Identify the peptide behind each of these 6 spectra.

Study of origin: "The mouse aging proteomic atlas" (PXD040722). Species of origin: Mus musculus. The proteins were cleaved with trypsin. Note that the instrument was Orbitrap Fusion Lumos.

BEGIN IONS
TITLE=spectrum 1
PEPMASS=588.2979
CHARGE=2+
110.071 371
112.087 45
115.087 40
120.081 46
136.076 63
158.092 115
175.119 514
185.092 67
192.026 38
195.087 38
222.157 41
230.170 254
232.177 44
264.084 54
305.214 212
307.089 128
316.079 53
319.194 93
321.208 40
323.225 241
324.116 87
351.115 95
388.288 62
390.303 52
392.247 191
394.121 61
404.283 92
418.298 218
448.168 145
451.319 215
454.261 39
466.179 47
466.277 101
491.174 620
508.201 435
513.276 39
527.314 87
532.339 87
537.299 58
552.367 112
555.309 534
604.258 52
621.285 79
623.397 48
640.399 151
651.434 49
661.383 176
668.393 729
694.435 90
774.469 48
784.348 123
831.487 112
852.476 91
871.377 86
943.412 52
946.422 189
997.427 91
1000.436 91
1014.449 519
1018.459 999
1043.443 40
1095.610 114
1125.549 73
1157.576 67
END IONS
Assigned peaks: y1 (175.119), y2 (324.116), y4 (508.201), y5 (621.285), y6 (784.348), b1 (392.247), b2 (555.309), b3 (668.393), b5 (852.476), y1-NH3 (158.092), y2-NH3 (307.089), y3-NH3 (394.121), y4-NH3 (491.174), y5-NH3 (604.258), b2-H2O (537.299), a2 (527.314), a3 (640.399), int PS (185.092), immonium R-NH3 (112.087), immonium Y (136.076), intact tag (305.214)
Putative peptide: [+304.2071]-SYIPSC[+45.9877]R (prob. 90%)

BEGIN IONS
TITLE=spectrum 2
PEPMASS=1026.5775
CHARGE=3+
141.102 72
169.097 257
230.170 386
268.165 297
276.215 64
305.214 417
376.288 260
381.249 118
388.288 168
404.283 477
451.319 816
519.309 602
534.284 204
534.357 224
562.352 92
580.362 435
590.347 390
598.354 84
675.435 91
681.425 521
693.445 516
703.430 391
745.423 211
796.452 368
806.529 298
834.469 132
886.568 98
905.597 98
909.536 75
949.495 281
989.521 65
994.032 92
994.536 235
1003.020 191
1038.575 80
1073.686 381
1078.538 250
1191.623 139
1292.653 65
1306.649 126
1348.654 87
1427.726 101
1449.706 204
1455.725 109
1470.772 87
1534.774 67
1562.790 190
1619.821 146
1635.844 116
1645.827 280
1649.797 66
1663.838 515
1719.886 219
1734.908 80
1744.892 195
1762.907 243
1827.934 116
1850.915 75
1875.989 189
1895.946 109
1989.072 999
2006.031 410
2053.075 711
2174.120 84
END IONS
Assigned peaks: y1 (451.319), y2 (580.362), y3 (693.445), y4 (806.529), y5 (905.597), y7 (1073.686), b2 (534.284), b10 (1348.654), b11 (1449.706), b12 (1562.790), b13 (1663.838), b14 (1762.907), b15 (1875.989), b16++ (1003.020), y2-H2O (562.352), y3-H2O (675.435), b13-H2O (1645.827), b14-H2O (1744.892), a13 (1635.844), a14 (1734.908), int PAV (268.165), int PAVI (381.249), intact tag (305.214)
Putative peptide: [TMTpro]-NDGGVRENMATLTVLEPAVIIEK[TMTpro] (prob. 99%)
Chemical formula: C122[13C]14H231N31[15N]4O42S
Bond coverage: 13 of 22
Residues the ladder does not order: N1-D2, G3-A10, P17-A18

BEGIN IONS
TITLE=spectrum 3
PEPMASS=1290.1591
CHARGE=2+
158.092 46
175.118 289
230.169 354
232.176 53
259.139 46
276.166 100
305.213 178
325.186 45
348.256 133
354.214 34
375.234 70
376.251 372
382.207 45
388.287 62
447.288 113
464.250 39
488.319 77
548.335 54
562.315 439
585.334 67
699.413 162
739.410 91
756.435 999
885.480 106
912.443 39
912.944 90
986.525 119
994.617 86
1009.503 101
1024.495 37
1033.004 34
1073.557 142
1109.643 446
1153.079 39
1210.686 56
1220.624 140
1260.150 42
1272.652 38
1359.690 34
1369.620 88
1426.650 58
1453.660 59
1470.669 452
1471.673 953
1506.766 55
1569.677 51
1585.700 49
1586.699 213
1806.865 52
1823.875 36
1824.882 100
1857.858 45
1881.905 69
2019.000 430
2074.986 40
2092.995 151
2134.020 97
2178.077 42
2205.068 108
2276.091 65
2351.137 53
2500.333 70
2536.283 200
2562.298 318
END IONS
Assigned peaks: y1 (175.118), y2 (276.166), y3 (375.234), y4 (488.319), y6 (699.413), y7 (756.435), y8 (885.480), y9 (986.525), y10 (1073.557), y11 (1220.624), y12 (1369.620), y13 (1470.669), y14 (1585.700), y15++ (1009.503), b1 (376.251), b2 (447.288), b3 (562.315), b4 (994.617), b5 (1109.643), b6 (1210.686), b7 (1359.690), b8 (1506.766), b11 (1823.875), b11++ (912.443), b15 (2205.068), y1-NH3 (158.092), y2-NH3 (259.139), y5-NH3 (585.334), y7-NH3 (739.410), b11-NH3 (1806.865), a1 (348.256), int PNL (325.186), int GPNL (382.207), int DK[+304.2071] (548.335), intact tag (305.213)
Putative peptide: [+304.2071]-AADK[+304.2071]DTC[+45.9877]FSTEGPNLVTR (prob. 90%)

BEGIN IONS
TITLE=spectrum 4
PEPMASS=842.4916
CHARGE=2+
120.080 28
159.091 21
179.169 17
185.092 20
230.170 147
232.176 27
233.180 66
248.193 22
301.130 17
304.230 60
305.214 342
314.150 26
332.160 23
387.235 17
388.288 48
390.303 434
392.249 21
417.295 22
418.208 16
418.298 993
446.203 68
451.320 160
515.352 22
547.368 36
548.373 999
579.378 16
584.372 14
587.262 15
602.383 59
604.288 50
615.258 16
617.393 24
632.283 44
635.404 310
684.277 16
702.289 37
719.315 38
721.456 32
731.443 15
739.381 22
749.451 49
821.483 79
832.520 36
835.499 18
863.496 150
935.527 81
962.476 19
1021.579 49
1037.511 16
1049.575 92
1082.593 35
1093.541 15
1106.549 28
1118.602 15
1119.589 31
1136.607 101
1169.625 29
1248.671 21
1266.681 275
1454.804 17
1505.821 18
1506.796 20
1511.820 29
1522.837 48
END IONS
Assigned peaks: y1 (451.320), y2 (548.373), y3 (635.404), y4 (821.483), y5 (935.527), y6 (1082.593), y7 (1169.625), y8 (1266.681), b1 (418.298), b2 (515.352), b3 (602.383), b4 (749.451), b5 (863.496), b6 (1049.575), b7 (1136.607), y3-H2O (617.393), y8-H2O (1248.671), b3-H2O (584.372), b4-H2O (731.443), b7-H2O (1118.602), b7-NH3 (1119.589), a1 (390.303), a4 (721.456), a5 (835.499), a6 (1021.579), int PS (185.092), int NW (301.130), int PSF-H2O (314.150), int PSF (332.160), int PSFN (446.203), int PSFNW (632.283), int PSFNWS (719.315), immonium F (120.080), immonium W (159.091), intact tag (305.214)
Putative peptide: [TMTpro]-LPSFNWSPK[TMTpro] (prob. 99%)
Chemical formula: C68[13C]14H124N14[15N]4O19
Bond coverage: 8 of 8
Residues the ladder does not order: none

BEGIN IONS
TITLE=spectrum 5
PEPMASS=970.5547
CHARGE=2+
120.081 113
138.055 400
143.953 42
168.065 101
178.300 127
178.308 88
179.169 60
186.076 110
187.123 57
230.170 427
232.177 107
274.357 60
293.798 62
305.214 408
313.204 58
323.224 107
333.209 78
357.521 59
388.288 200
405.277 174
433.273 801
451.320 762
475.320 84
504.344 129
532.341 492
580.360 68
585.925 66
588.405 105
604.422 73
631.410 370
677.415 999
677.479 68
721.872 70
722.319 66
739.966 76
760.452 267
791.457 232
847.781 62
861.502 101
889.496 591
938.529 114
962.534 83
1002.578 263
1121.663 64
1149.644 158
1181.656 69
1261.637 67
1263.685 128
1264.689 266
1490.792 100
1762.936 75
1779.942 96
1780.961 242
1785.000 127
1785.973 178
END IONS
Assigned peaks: y1 (451.320), y2 (580.360), y3 (677.415), y4 (791.457), y5 (938.529), b1 (433.273), b2 (532.341), b3 (631.410), b4 (760.452), b5 (889.496), b6 (1002.578), b7 (1149.644), b8 (1263.685), a1 (405.277), a2 (504.344), a5 (861.502), immonium F (120.081), intact tag (305.214)
Putative peptide: [TMTpro]-QVVEEIFNPEK[TMTpro] (prob. 99%)
Chemical formula: C76[13C]14H144N16[15N]4O26
Bond coverage: 10 of 10
Residues the ladder does not order: none

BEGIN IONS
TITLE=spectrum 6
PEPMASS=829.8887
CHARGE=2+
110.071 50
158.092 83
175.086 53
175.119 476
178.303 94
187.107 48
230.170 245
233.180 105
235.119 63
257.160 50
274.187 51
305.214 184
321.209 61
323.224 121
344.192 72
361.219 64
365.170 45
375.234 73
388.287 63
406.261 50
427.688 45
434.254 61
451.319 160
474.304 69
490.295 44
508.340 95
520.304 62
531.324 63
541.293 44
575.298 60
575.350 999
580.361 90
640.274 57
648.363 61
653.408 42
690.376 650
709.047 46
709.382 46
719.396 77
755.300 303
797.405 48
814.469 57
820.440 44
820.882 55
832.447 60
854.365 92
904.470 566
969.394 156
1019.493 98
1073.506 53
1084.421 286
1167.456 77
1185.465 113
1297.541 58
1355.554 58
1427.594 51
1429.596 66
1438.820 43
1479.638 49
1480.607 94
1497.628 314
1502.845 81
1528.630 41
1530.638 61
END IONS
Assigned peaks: y1 (175.119), y2 (274.187), y3 (361.219), y4 (474.304), y5 (575.350), y6 (690.376), y8 (904.470), y9 (1019.493), y11 (1297.541), b3 (640.274), b4 (755.300), b5 (854.365), b6 (969.394), b7 (1084.421), b8 (1185.465), y1-NH3 (158.092), y2-NH3 (257.160), y3-NH3 (344.192), b8-H2O (1167.456), parent-H2O++ (820.882), int SV (187.107), intact tag (305.214)
Putative peptide: [+304.2071]-GC[+45.9877]EDVDDTLSVR (prob. 90%)